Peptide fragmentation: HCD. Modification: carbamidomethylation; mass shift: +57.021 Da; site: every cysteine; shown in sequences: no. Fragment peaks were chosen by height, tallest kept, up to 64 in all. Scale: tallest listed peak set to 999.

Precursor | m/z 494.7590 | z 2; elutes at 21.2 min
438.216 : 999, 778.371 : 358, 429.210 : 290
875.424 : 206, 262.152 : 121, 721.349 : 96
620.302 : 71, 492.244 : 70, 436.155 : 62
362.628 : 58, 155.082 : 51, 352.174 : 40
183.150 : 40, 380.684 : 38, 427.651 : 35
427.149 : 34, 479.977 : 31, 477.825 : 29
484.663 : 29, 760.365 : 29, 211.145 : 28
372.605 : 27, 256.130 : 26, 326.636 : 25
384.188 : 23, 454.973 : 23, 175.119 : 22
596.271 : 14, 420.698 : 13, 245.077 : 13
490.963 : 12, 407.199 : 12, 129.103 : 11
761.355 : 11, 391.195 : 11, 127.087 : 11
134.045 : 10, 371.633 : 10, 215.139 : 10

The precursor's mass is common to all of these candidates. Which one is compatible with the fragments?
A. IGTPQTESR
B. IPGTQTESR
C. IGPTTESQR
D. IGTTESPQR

B, that is, IPGTQTESR.

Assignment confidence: near certain, 99%
Explained peaks:
ion	m/z
y1	175.119
y2	262.152
y3	391.195
y4	492.244
y5	620.302
y6	721.349
y7	778.371
y8	875.424
y8^2+	438.216
b2	211.145
y6-H2O^2+	352.174
y7-H2O	760.365
y7-H2O^2+	380.684
y8-H2O^2+	429.210
a2	183.150
int PG-CO	127.087
int PG	155.082
int PGT	256.130
int PGTQ	384.188